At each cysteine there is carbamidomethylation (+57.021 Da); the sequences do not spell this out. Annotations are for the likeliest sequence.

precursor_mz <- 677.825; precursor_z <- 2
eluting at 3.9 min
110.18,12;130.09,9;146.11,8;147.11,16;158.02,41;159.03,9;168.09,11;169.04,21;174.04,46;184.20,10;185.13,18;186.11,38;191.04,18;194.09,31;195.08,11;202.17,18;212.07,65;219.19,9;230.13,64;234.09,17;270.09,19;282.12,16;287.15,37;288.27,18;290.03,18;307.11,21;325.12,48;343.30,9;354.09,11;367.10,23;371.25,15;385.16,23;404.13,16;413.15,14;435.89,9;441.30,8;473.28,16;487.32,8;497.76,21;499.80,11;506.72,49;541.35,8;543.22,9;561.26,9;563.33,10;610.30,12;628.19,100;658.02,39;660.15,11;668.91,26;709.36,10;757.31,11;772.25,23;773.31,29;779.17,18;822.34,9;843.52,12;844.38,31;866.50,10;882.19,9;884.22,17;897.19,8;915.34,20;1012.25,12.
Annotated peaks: 628.19 (y5), 212.07 (b2-H2O), 230.13 (b2), 506.72 (y9++), 325.12 (b3-H2O), 668.91 (precursor-H2O++), 915.34 (y8), 202.17 (a2), 234.09 (y2), 147.11 (y1), 371.25 (y3), 1012.25 (y9), 610.30 (y5-H2O), 110.18 (imm. H), 757.31 (y6), 354.09 (y3-NH3), 563.33 (y10++), 709.36 (b7-H2O), 130.09 (y1-NH3), 343.30 (b3)
Sequence: QTLPGTEPCHSK
Reliability: 99%
Mods: only the fixed ones
Chemical formula: C56H91N17O20S
Calculated mass: 1353.6347 Da
Explained intensity: 40%
Backbone bonds with an ion: 8 of 11

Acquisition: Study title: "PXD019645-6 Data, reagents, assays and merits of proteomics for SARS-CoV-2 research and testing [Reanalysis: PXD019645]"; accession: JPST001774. The digest was prepared with trypsin. The data come from Orbitrap Fusion Lumos. Fragment masses are of low resolution, good to about 0.5 m/z.